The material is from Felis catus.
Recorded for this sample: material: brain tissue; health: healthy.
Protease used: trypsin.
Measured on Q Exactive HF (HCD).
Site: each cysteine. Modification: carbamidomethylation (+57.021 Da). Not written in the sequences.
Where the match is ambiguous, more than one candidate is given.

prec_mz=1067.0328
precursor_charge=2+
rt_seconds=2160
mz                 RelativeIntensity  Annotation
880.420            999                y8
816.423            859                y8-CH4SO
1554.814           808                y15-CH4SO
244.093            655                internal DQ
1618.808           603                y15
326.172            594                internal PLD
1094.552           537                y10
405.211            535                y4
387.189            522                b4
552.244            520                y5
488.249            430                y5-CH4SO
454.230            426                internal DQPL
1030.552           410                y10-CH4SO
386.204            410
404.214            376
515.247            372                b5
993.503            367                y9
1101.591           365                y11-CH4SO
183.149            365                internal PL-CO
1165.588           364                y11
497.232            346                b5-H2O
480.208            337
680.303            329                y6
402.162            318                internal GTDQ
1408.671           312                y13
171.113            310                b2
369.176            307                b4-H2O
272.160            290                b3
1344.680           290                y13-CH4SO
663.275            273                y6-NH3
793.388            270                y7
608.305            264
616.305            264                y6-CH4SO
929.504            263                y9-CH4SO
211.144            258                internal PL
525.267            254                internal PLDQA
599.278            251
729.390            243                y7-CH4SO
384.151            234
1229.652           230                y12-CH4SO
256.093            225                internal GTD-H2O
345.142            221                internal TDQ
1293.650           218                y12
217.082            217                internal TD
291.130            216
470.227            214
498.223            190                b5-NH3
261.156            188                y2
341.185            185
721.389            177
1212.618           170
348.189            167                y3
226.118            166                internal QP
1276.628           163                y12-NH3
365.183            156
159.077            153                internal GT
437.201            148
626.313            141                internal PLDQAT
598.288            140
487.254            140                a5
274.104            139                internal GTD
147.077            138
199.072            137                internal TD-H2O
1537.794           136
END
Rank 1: LGTDQPLDQATISLQM(ox)GSNK
Confidence in the match: confident, 99%
Modifications: oxidation on M16 | Chemical formula: C88H149N25O34S | Cleavages seen: 16 of 19 | Observed mass: 2132.051 Da | Residues the ladder does not order: L1-G2, P6-L7, N19-K20